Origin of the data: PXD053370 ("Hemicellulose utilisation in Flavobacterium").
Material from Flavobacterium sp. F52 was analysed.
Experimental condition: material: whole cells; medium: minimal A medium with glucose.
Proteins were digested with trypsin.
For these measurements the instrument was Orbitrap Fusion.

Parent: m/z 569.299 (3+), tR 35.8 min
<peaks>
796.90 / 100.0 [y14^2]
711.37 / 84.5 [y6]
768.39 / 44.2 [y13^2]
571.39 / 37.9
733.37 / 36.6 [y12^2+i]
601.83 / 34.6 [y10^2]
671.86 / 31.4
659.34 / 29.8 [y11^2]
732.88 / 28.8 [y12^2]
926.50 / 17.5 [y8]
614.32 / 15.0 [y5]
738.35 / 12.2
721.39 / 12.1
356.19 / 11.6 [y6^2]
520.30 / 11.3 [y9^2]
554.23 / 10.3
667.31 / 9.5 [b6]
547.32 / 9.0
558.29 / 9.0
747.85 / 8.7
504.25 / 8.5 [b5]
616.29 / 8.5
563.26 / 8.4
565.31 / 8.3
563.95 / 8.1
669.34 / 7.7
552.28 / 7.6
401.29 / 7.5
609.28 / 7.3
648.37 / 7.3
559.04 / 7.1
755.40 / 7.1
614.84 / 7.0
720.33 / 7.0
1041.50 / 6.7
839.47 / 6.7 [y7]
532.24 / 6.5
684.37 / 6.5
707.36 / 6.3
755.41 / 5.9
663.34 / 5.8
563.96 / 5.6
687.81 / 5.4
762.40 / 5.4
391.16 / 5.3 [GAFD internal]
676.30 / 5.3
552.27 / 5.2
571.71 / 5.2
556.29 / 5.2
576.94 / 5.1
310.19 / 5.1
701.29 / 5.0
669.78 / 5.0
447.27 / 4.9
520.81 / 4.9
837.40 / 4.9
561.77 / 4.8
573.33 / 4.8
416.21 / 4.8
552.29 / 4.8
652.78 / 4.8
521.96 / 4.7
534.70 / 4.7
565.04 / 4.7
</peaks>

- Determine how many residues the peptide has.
  15 residues.

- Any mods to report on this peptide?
  Modifications to report: none.

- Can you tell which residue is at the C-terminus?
  R, that is, arginine.

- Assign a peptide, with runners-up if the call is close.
  LGAFDYISKPPDLNR (confidence 0.99)

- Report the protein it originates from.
  Sigma-54-dependent Fis family transcriptional regulator (EJB19_12570, A0AA94F3M7, Flavobacterium columnare), residues 96 to 110; it is shared, with other genes numbering 6.

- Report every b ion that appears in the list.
  b5 and b6.